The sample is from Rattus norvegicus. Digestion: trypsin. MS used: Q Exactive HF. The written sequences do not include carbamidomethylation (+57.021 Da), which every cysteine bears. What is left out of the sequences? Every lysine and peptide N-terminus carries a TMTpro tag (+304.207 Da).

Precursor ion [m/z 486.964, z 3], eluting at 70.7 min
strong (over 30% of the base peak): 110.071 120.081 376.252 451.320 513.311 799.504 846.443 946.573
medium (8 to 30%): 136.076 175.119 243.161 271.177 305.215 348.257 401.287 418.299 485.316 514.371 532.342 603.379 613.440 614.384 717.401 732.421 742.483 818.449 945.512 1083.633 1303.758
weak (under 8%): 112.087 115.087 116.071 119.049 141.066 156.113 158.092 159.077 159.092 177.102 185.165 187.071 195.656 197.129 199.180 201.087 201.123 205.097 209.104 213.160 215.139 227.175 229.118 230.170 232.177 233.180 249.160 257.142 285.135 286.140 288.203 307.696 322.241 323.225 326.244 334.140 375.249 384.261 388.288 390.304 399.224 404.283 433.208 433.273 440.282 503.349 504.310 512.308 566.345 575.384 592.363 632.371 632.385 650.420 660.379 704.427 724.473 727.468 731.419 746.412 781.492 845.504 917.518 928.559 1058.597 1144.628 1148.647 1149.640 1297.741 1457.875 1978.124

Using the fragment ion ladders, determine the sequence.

The neutral mass of the precursor (m/z 486.964, 3+) is 1457.870 Da.

y ions in order from the C-terminus, measured from water plus a proton (19.018):
y1 175.119: +156.101 = R
y2 288.203: +113.084 = L/I
y3 401.287: +113.084 = L/I
y4 514.371: +113.084 = L/I
y5 613.440: +99.069 = V
y6 742.483: +129.043 = E
y7 799.504: +57.021 = G
y8 946.573: +147.069 = F
y9 1083.633: +137.060 = H
From the end of the y ladder to the whole peptide (MH+): 375.24 = A with the terminal +304.21

Take a proton (1.007) as the start and read the b series from the N-terminus:
b1 376.252: +375.245 = A with the terminal +304.21
b2 513.311: +137.059 = H
b3 660.379: +147.068 = F
b4 717.401: +57.022 = G
b5 846.443: +129.042 = E
b6 945.512: +99.069 = V
b7 1058.597: +113.085 = L/I
Last b ion to MH+ minus water: 382.27 = an open gap

Match: AHFGEVILIR, calculated mass 1457.868 Da. These steps cannot tell L from I.

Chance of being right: 99%
Peak labels: 175.119 y1+ | 288.203 y2+ | 401.287 y3+ | 514.371 y4+ | 613.440 y5+ | 742.483 y6+ | 799.504 y7+ | 946.573 y8+ | 1083.633 y9+ | 376.252 b1+ | 513.311 b2+ | 660.379 b3+ | 717.401 b4+ | 846.443 b5+ | 945.512 b6+ | 1058.597 b7+ | 158.092 y1-NH3+ | 271.177 y2-NH3+ | 384.261 y3-NH3+ | 724.473 y6-H2O+ | 781.492 y7-H2O+ | 928.559 y8-H2O+ | 348.257 a1+ | 485.316 a2+ | 632.385 a3+ | 818.449 a5+ | 917.518 a6+ | 159.077 internal GE-CO | 177.102 internal FG-CO | 185.165 internal VI-CO | 187.071 internal GE | 199.180 internal IL-CO | 201.123 internal EV-CO | 205.097 internal FG | 213.160 internal VI | 227.175 internal IL | 229.118 internal EV | 257.142 internal HF-CO | 285.135 internal HF | 286.140 internal GEV | 326.244 internal VIL | 334.140 internal FGE | 399.224 internal GEVI | 433.208 internal FGEV | 110.071 Imm-H | 112.087 Imm-R-NH3 | 120.081 Imm-F | 305.215 whole tag